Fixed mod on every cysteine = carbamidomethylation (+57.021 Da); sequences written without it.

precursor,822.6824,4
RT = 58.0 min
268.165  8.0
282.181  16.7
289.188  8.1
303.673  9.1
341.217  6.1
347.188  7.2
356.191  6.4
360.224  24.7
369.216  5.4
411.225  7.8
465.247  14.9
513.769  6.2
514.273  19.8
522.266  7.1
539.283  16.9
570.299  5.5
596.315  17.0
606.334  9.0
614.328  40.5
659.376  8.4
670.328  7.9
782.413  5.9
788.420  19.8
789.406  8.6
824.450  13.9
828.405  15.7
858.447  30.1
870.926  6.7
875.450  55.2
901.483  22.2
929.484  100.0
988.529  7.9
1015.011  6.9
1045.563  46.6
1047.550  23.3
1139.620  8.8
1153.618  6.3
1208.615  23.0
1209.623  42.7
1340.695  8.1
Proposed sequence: RAVEGTPFAPLAEQMTGPLIYGISEDAIAAAK, 90%
Mods: none; Monoisotopic mass: 3286.6908 Da; Intensity explained: 74%; Precursor neutral mass: 3286.700 Da; Order not fixed by the main ion series: R1-T6, A12-I20, D26-I28, A30-K32
Peak assignments: 268.17 int GPL | 282.18 int APL | 289.19 y3 | 347.19 b7-H2O 2+ | 356.19 b7 2+ | 360.22 y4 | 369.22 int TGPL | 411.23 int PLAE | 465.25 b9 2+ | 513.77 b10 2+ | 514.27 y11-H2O 2+ | 539.28 int PLAEQ | 596.32 b6-H2O | 614.33 b6 | 659.38 y7 | 788.42 y8 | 858.45 b8 | 875.45 y9 | 901.48 a9 | 929.48 b9 | 988.53 y10 | 1045.56 y11 | 1139.62 b11 | 1208.62 y12

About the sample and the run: Organism(s): Burkholderia sp. H5.7(2011). The sample: strain: SRS-46; genome: SAMN08567954; material: cells; treatment: untreated (no uranium); dose: 0 µM uranium; time: 1 day; medium: 4 M medium with 0.04% yeast extract. The peptides result from digestion with trypsin. Measured on Q Exactive.